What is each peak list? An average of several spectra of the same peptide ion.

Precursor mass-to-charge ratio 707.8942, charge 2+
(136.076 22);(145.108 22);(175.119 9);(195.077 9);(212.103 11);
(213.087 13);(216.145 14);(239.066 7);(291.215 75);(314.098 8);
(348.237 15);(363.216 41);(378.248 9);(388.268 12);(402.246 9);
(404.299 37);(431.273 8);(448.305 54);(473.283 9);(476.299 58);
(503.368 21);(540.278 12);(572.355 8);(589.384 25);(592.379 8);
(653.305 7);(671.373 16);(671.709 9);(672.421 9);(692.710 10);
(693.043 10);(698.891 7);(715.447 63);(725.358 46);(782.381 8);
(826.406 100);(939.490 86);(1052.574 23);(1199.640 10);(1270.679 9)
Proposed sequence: (itraq4)-AFIITGQTYTR (high)
Modifications: an iTRAQ 4-plex tag on the N-terminus
Calculated monoisotopic mass: 1413.7738 Da
Matched intensity: 58%
Cleavages seen: 7 of 10
Residues whose order the peaks leave open: G6-Q7, T8-T10
Interpreted peaks:
* 826.406 = y7
* 939.490 = y8
* 476.299 = b3
* 448.305 = a3
* 725.358 = y6
* 363.216 = b2
* 589.384 = b4
* 1052.574 = y9
* 136.076 = imm Y
* 145.108 = tag ion
* 216.145 = b1
* 540.278 = y4
* 1199.640 = y10
* 672.421 = b5-H2O
* 175.119 = y1
* 698.891 = parent-H2O^2+

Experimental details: This sample is of Plasmodium falciparum origin. Fragmented by HCD.